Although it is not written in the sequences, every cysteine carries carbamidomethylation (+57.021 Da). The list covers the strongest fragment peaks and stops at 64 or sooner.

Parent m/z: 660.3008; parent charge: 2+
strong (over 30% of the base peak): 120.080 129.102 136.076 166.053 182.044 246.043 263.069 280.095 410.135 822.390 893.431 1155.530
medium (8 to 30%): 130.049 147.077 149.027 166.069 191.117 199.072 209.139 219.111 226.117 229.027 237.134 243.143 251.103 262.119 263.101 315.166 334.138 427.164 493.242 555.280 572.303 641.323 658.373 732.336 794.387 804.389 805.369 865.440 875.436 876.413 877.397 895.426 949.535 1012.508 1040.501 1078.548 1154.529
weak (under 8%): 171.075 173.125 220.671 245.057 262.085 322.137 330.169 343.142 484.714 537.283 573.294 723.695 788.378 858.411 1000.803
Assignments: 166.053 y1, 280.095 y2, 427.164 y3, 243.143 b2, 572.303 b5, 330.169 b6^2, 822.390 b7, 893.431 b8, 1040.501 b9, 1154.529 b10, 262.085 y2-H2O, 263.069 y2-NH3, 410.135 y3-NH3, 226.117 b2-NH3, 555.280 b5-NH3, 641.323 b6-H2O, 804.389 b7-H2O, 805.369 b7-NH3, 875.436 b8-H2O, 876.413 b8-NH3, 865.440 a8, 1012.508 a9, 191.117 AF-CO internal, 219.111 AF internal, 251.103 SY internal, 262.119 FN internal, 315.166 NSL internal, 322.137 SYA internal, 120.080 imm(F), 136.076 imm(Y)
Best match: KNSLESYAFNM[Oxidation]
Est. probability: 99%
Could also be: -
Mods: oxidation on M11; Precursor mass error: +0.5 ppm; Explained intensity: 61%; Cleavages seen: 7 of 10; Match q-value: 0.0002; Species: Homo sapiens; Stretches of unproven order: K1-N2, S3-E5

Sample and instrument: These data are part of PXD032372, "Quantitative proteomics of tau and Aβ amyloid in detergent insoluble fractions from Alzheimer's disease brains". Species of origin: Homo sapiens. Sample conditions: material: frontal cortex; clinical group: Alzheimer's disease. For digestion, Lys-N was used. Which instrument and fragmentation? Orbitrap Eclipse and HCD.